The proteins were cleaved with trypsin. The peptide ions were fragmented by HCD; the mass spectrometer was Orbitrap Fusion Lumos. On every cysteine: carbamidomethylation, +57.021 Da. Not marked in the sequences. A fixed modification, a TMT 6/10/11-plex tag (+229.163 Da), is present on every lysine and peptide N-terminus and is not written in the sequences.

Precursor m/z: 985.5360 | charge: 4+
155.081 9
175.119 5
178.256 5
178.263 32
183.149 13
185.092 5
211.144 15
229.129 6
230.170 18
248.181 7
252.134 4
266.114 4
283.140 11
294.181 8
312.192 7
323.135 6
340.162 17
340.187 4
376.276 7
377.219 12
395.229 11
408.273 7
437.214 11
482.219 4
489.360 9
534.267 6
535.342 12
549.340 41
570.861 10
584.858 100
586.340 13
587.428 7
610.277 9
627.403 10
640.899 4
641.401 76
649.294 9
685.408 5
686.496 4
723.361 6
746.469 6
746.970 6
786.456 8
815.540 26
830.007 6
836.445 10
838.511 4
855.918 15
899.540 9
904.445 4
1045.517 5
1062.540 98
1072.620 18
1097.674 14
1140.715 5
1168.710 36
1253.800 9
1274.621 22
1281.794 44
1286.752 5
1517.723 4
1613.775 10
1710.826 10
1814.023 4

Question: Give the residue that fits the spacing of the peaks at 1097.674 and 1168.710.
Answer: The difference is 71.036, which corresponds to alanine (A), residue mass 71.037.

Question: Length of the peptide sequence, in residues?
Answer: Peptide length = 33 residues.

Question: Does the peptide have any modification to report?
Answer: No, none.

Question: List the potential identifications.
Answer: {"KVEPGQAIPLTTVPGQGPPPGGQPDPELLQFCR": "high"}

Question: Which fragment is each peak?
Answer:
PG internal: 155.08
y1: 175.12
IP-28 internal: 183.15
IP internal: 211.14
whole tag: 230.17
GPP internal: 252.13
PGQ internal: 283.14
PLT-18 internal: 294.18
PLT internal: 312.19
PGQG internal: 340.16
PEL internal: 340.19
b3^2: 408.27
PGQGP internal: 437.21
y3: 482.22
PGQGPP internal: 534.27
b6^2: 549.34
b7^2: 584.86
b1: 587.43
y4: 610.28
b8^2: 641.40
b2: 686.50
y5: 723.36
b10^2: 746.47
b10^2 iso1: 746.97
b3: 815.54
y6: 836.45
b12-18^2: 838.51
y15^2: 855.92
y16^2: 904.45
y8-17: 1045.52
y8: 1062.54
b6: 1097.67
a7: 1140.72
b7: 1168.71
a8: 1253.80
y10: 1274.62
b8: 1281.79
y14: 1613.78
y15: 1710.83

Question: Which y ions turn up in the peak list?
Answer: y1, y3, y4, y5, y6, y8, y10, y14, y15 and y16.

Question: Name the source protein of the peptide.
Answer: Chondroitin sulfate proteoglycan 4 (Cspg4, A0A9J7JMH9), residues 2278 to 2310 (not unique: other genes encoding it, 2).

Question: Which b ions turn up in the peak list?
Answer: b1, b2, b3, b6, b7, b8 and b10.